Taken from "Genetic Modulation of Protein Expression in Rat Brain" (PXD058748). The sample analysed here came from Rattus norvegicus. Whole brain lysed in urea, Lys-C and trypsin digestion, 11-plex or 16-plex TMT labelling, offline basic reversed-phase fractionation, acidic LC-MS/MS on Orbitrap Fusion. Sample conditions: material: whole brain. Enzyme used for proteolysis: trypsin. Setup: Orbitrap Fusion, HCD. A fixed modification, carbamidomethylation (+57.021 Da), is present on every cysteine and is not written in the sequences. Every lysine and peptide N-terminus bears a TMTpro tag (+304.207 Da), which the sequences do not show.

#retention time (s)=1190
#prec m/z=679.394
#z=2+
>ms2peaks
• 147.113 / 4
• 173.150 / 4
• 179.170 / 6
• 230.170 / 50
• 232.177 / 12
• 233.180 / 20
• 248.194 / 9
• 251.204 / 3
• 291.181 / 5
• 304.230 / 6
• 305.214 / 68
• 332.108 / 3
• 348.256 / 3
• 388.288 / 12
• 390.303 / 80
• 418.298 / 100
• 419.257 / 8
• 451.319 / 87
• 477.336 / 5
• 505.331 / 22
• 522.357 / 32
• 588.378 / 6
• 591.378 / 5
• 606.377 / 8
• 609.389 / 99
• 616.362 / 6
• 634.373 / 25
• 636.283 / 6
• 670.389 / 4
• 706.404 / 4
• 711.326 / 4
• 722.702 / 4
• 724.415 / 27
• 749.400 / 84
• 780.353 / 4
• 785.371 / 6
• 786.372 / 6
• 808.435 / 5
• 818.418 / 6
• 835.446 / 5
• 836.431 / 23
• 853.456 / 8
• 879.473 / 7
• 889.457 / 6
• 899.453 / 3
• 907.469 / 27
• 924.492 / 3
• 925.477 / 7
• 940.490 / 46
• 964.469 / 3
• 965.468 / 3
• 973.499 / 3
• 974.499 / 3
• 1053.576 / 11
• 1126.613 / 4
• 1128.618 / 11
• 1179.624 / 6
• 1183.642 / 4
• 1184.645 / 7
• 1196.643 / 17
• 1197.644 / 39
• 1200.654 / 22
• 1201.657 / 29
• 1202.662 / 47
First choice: ISEDSAK (more likely than not, 70%) or LSEDSAK (less likely, 30%)
Measured neutral mass: 1356.773 Da
Peak identities (top candidate): 305.214 -> cleaved tag | 332.108 -> internal SED | 390.303 -> a1 | 418.298 -> b1 | 451.319 -> y1 | 477.336 -> a2 | 505.331 -> b2 | 522.357 -> y2 | 591.378 -> y3-H2O | 606.377 -> a3 | 609.389 -> y3 | 616.362 -> b3-H2O | 634.373 -> b3 | 670.389 -> precursor-H2O²⁺ | 706.404 -> y4-H2O | 724.415 -> y4 | 749.400 -> b4 | 808.435 -> a5 | 818.418 -> b5-H2O | 835.446 -> y5-H2O | 836.431 -> b5 | 853.456 -> y5 | 879.473 -> a6 | 889.457 -> b6-H2O | 907.469 -> b6 | 940.490 -> y6